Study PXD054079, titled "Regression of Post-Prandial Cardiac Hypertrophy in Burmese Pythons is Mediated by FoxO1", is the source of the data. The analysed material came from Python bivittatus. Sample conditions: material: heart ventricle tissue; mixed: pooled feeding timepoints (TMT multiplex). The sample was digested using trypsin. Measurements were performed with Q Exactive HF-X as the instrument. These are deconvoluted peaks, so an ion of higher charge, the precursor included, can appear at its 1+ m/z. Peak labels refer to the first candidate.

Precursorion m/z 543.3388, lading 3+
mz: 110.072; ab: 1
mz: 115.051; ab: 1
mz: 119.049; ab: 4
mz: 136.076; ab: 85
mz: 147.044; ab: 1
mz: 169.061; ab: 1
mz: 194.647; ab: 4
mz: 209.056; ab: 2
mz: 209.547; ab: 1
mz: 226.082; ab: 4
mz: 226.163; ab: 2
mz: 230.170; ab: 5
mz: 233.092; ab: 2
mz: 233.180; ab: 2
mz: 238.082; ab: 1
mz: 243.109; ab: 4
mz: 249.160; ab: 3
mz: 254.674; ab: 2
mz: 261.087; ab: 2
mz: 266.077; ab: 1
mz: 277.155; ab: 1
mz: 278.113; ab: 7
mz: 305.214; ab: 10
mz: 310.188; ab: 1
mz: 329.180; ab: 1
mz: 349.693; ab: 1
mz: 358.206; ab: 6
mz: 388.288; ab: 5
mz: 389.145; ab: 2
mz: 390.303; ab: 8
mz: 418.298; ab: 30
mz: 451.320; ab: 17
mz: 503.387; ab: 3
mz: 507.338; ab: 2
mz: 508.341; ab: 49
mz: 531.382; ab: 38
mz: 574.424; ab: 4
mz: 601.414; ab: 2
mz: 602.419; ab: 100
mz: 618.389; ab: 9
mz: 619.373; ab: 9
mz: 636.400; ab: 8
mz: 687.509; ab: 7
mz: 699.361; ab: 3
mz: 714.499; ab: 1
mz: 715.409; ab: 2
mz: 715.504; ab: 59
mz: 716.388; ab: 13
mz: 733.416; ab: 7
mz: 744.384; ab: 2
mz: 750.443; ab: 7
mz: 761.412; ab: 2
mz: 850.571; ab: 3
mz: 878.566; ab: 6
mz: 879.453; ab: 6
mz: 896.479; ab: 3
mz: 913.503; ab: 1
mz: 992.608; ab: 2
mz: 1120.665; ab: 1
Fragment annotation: 451.320: y1 +K[TMTpro], 226.163: y1 2+, 508.341: y2 +G, 254.674: y2 2+, 636.400: y3 +Q, 750.443: y4 +N, 913.503: y5 +Y, 418.298: b1 +[TMTpro]-L, 531.382: b2 +I, 602.419: b3 +A, 715.504: b4 +L, 878.566: b5 +Y, 992.608: b6 +N, 1120.665: b7 +Q, 618.389: y3-H2O, 619.373: y3-NH3, 310.188: y3-NH3 2+, 733.416: y4-NH3, 896.479: y5-NH3, 390.303: a1, 503.387: a2, 574.424: a3, 687.509: a4, 850.571: a5, 243.109: int(NQ), 249.160: int(LY-CO), 277.155: int(LY), 278.113: int(YN), 136.076: Imm-Y, 305.214: cleaved tag
Proposed peptide: [TMTpro]-LIALYNQGK[TMTpro] (near certain)
Modified residues: a TMTpro tag on the N-terminus and a TMTpro tag on K9
Precursor mass error: -0.5 ppm
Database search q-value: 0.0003
Source protein: Synaptic vesicle membrane protein VAT-1 homolog isoform X2 (VAT1, A0A9F5IHX6)
Observed mass: 1626.995 Da
Residues whose order the peaks leave open: none